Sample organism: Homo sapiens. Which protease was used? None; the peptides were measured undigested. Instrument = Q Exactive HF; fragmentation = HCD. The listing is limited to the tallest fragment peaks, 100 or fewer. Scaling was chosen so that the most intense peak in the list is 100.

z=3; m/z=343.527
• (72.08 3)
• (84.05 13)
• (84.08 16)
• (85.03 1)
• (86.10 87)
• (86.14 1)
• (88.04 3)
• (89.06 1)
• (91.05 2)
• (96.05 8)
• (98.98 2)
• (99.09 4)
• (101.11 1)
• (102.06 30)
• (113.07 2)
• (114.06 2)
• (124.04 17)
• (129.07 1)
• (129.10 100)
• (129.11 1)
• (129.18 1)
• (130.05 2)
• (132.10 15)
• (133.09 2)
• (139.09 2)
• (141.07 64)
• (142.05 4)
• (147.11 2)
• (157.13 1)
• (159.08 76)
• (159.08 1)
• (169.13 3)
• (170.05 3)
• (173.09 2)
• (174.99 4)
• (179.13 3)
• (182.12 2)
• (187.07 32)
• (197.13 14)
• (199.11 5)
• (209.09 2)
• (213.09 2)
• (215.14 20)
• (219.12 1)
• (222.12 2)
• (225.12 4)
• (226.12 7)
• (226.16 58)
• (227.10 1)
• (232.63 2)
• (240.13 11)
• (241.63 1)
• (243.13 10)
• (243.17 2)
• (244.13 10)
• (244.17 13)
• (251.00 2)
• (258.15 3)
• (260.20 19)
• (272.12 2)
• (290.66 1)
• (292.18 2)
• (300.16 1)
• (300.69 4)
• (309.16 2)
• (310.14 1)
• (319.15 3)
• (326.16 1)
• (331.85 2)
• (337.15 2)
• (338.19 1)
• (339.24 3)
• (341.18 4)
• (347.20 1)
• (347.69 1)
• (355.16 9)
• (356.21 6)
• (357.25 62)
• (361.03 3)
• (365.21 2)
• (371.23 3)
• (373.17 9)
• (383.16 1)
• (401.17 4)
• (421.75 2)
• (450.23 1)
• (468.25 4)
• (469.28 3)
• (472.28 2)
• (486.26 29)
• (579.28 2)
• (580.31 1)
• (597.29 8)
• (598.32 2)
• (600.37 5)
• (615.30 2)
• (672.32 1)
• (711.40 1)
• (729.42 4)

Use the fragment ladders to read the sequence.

The precursor is at m/z 343.527, its charge is 3+, and its neutral mass is 1027.559 Da.

Here is the y series, read from the C-terminus and starting from water plus a proton (19.018):
y1 132.10: +113.08 = L/I
y2 260.20: +128.10 = K
y3 357.25: +97.05 = P
y4 472.28: +115.03 = D
y5 600.37: +128.09 = K
y6 729.42: +129.05 = E
What is left from the last y ion to MH+: 299.15 = a gap (could be L/I + W, in either order)

From the N-terminus, the b series, with one proton (1.007) as its origin:
b ion 187.07: +186.06 = a gap (could be W, or A + D, or E + G, in either order)
b ion 300.16: +113.09 = L/I
b ion 672.32: +372.16 = tentatively W + W
Interval from the last b ion to the full peptide (MH+ less H2O): 338.24 = a gap of unknown composition

These steps get as far as [gap 186.06]LEKDPKL, leaving the gaps open. L = Leu or Ile.

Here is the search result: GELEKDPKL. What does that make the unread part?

186.06: GE, 186.064 by calculation
Calculated mass 1027.555 Da; observed 1027.559 Da.

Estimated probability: 0.99
Peaks accounted for: 86.10 Imm-L/I; 159.08 a2+; 357.25 y3+; 187.07 b2+; 102.06 Imm-E; 486.26 internal LEKD; 260.20 y2+; 84.08 Imm-K-NH3; 132.10 y1+; 84.05 Imm-E-H2O; 373.17 internal EKD; 355.16 internal EKD-H2O; 356.21 y6-H2O++; 600.37 y5+; 729.42 y6+; 341.18 internal KDP; 300.69 y5++; 371.23 internal LEK; 469.28 internal KDPK; 339.24 y3-H2O+; 88.04 Imm-D; 179.13 y3++; 292.18 y5-NH3++; 472.28 y4+; 243.17 y2-NH3+; 365.21 y6++; 421.75 y7++; 101.11 Imm-K; 711.40 y6-H2O+; 672.32 b6+; 300.16 b3+